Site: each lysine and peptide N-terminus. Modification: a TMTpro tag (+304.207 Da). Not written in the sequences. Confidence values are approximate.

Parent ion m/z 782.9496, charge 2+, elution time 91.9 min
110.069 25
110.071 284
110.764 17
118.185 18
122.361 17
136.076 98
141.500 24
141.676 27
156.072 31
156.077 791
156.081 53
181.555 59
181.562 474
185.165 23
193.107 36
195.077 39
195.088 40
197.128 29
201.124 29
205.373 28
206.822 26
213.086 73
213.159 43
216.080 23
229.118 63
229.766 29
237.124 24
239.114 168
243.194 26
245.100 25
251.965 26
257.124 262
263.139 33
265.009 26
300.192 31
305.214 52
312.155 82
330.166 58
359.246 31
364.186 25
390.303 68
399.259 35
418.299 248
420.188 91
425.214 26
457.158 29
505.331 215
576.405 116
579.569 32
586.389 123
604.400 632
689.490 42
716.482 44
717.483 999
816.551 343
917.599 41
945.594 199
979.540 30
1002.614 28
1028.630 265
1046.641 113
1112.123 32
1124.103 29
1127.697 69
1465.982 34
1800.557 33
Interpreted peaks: {"y1": 156.08, "y2": 257.12, "y3": 420.19, "b1": 418.30, "b2": 505.33, "b3": 604.40, "b4": 717.48, "b5": 816.55, "b6": 945.59, "b7": 1046.64, "y2-H2O": 239.11, "b3-H2O": 586.39, "b7-H2O": 1028.63, "b8-H2O": 1127.70, "a1": 390.30, "a3": 576.41, "a4": 689.49, "a6": 917.60, "internal-VI-CO": 185.17, "internal-TV": 201.12, "internal-VI": 213.16, "internal-VE": 229.12, "internal-VY": 263.14, "internal-SVI": 300.19, "internal-VET-H2O": 312.16, "internal-VET": 330.17, "internal-TVY": 364.19, "internal-SVIV": 399.26, "imm. H": 110.07, "imm. Y": 136.08, "intact tag": 305.21}
Interpretation: ISVIVETVYTH
Confidence in the match: confident
Modifications: only the fixed ones | Theoretical neutral mass: 1563.8833 Da | Mass error: +0.9 ppm | Explained intensity: 79% | Protein's organism: Homo sapiens | Precursor neutral mass: 1563.885 Da | Order not fixed by the main ion series: none

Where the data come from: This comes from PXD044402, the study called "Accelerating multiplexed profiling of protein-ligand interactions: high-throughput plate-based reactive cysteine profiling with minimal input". Sample species: Homo sapiens. Sample conditions: strain: HEK293T; material: cell lysate; extract: DBIA-labelled cysteine peptides, streptavidin enrichment. Proteins were proteolysed with trypsin. Acquisition details: instrument Orbitrap Eclipse, fragmentation HCD.